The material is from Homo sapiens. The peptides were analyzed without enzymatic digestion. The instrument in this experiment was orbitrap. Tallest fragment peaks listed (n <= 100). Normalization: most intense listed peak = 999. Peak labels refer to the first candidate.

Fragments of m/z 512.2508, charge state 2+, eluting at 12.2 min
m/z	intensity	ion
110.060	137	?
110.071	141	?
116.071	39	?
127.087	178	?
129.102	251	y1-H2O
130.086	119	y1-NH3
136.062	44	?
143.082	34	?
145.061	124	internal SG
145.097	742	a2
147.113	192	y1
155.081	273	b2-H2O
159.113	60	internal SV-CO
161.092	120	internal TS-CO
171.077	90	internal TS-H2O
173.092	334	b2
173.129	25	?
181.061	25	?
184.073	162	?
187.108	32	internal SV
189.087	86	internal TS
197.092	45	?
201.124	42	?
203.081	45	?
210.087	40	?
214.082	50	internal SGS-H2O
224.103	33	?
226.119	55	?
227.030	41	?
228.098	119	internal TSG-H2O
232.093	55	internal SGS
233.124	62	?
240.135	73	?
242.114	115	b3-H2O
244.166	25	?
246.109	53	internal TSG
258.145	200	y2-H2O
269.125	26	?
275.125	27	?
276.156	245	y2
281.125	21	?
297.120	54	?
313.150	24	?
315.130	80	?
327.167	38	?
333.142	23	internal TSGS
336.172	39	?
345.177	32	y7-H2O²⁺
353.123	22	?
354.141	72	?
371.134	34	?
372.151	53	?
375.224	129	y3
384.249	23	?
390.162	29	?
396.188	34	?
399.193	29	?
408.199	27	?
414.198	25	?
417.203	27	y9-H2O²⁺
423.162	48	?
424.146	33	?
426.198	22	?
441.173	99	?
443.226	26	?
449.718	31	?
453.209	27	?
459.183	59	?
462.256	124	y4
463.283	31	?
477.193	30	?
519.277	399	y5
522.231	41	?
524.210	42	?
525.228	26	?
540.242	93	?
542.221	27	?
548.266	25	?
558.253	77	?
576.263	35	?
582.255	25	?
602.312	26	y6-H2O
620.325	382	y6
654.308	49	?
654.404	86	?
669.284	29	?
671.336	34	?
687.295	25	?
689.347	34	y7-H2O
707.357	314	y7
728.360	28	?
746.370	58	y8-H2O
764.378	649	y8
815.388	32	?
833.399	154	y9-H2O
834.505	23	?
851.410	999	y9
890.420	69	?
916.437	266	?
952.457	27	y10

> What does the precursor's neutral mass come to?
In daltons, 1022.487, from (m/z − 1.00728) × 2.

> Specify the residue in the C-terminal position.
K, lysine.

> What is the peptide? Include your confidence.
{"ATSGSTGSVEK": "99%"}